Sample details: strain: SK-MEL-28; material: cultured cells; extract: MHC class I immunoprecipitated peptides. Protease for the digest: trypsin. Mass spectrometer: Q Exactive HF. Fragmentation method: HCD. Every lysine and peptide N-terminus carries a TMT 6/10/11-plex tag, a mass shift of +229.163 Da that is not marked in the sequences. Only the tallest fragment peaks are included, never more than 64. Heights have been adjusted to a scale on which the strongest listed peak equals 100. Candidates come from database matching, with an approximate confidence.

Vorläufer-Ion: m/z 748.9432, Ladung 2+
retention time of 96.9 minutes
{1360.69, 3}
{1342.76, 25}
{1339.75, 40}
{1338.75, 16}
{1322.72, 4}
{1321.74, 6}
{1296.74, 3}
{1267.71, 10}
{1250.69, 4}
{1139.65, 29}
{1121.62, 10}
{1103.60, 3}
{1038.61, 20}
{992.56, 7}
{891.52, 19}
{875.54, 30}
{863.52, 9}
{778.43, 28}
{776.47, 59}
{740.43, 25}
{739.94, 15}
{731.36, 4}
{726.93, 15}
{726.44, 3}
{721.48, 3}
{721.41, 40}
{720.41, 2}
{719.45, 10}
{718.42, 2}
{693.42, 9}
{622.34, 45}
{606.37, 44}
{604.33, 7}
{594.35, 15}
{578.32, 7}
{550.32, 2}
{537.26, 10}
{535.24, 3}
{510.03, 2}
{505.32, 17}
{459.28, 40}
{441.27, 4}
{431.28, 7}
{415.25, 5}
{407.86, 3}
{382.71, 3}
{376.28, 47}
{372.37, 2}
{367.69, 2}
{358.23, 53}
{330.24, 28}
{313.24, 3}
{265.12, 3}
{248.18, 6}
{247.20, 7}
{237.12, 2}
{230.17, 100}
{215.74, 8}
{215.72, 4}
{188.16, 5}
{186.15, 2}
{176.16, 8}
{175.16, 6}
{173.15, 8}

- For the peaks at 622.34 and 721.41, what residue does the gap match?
  The spacing of 99.07 matches valine (V), whose residue mass is 99.07.

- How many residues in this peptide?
  It has 9 residues.

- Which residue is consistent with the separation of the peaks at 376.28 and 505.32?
  The difference is 129.04, which corresponds to glutamate (E), residue mass 129.04.

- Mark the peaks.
  y1 +K = 376.28, y2 +E = 505.32, y3 +T = 606.37, y4 +I = 719.45, y5 +G = 776.47, y6 +V = 875.54, y7 +Y = 1038.61, y8 +T = 1139.65, b1 +Q = 358.23, b2 +T = 459.28, b3 +Y = 622.34, b4 +V = 721.41, b5 +G = 778.43, b6 +I = 891.52, b7 +T = 992.56, b8 +E = 1121.62, b2-H2O = 441.27, b3-H2O = 604.33, b8-H2O = 1103.60, a1 = 330.24, a2 = 431.28, a3 = 594.35, a4 = 693.42, a6 = 863.52, prec-H2O(2+) = 739.94, prec-NH3(2+) = 740.43, int. TY-CO = 237.12, int. TY = 265.12, intact tag = 230.17

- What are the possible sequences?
  - QTYVGITEK | 99%